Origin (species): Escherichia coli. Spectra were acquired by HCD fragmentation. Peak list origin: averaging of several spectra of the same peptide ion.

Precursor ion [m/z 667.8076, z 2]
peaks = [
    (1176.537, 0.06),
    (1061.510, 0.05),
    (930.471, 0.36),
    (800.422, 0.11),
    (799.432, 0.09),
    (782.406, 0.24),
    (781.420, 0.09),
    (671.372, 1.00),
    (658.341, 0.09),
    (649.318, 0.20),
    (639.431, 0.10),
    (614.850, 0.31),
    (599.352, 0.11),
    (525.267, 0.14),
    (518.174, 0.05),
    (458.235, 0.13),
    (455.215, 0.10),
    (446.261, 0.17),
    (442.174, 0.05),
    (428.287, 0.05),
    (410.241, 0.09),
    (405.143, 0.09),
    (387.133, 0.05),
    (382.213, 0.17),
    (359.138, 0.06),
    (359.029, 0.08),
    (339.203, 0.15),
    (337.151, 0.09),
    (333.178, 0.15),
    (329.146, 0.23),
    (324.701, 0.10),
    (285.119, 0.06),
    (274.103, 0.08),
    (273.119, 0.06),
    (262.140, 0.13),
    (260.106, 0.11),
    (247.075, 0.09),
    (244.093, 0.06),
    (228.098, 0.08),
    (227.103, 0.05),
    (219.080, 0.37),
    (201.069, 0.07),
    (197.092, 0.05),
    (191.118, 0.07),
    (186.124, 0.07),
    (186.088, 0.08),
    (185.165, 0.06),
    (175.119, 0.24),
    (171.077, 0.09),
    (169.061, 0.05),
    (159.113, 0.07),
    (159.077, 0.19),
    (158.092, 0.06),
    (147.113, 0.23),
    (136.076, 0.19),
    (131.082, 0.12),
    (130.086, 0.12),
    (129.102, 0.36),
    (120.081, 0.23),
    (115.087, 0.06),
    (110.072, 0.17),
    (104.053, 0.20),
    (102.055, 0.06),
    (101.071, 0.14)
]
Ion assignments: 147.113: y1 +K | 262.140: y2 +D | 333.178: y3 +A | 446.261: y4 +L | 671.372: y6 +PQ | 799.432: y7 +Q | 930.471: y8 +M | 1061.510: y9 +M | 1176.537: y10 +N(+0.98) | 159.077: b2 +TG | 274.103: b3 +N(+0.98) | 405.143: b4 +M | 129.102: y1-H2O | 130.086: y1-NH3 | 781.420: y7-H2O | 782.406: y7-NH3 | 387.133: b4-H2O | 518.174: b5-H2O | 131.082: a2 | 339.203: PQL internal | 410.241: PQLA internal | 525.267: PQLAD internal | 101.071: imm. Q | 104.053: imm. M
Match: TGN(+0.98)MMQPQLADK
Conf.: almost certain, 99%
Next best: none
Molecular formula: C54H91N15O20S2 | Calculated mass: 1333.6006 Da | Cleavages seen: 9 of 11 | From protein: Valine--tRNA ligase (valS, P07118) | Position in protein: 582-593 | Protein's organism: Escherichia coli